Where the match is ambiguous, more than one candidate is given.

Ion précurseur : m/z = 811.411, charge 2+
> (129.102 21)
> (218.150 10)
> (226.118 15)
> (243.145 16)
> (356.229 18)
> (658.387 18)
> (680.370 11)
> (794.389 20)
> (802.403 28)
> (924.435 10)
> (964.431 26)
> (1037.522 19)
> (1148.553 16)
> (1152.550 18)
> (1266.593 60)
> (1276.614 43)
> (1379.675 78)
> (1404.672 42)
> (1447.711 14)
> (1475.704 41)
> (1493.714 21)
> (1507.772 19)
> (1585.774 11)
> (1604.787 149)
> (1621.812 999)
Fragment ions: [(218.150, "y2"), (658.387, "y6"), (924.435, "y8"), (1037.522, "y9"), (1152.550, "y10"), (1266.593, "y11"), (1379.675, "y12"), (1507.772, "y13"), (243.145, "b2"), (356.229, "b3"), (964.431, "b8"), (1148.553, "b10"), (1276.614, "b11"), (1404.672, "b12"), (1475.704, "b13"), (129.102, "y1-H2O"), (226.118, "b2-NH3"), (680.370, "b6-H2O"), (1447.711, "a13"), (802.403, "p-H2O^2+"), (1621.812, "p")]
First choice: NKLNDLEDALQQAK and a sodium ion in place of a proton (+21.982 Da), position not fixed by the fragments, probability 90%
Protein match: Keratin, type II cytoskeletal 1 (KRT1, P04264); Protein's organism: Homo sapiens; Observed mass: 1620.807 Da

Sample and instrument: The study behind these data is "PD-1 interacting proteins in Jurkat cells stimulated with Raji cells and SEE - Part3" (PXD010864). The material is from Homo sapiens. Sample conditions: strain: Jurkat T cells with Raji B cells; material: cell lysate; extract: Strep-Tactin affinity purification of PD-1 complexes. The proteins underwent trypsin digestion. Acquired on Orbitrap Fusion Lumos. The peak lists were processed by MaxQuant, which moves fragments of known charge to their 1+ m/z.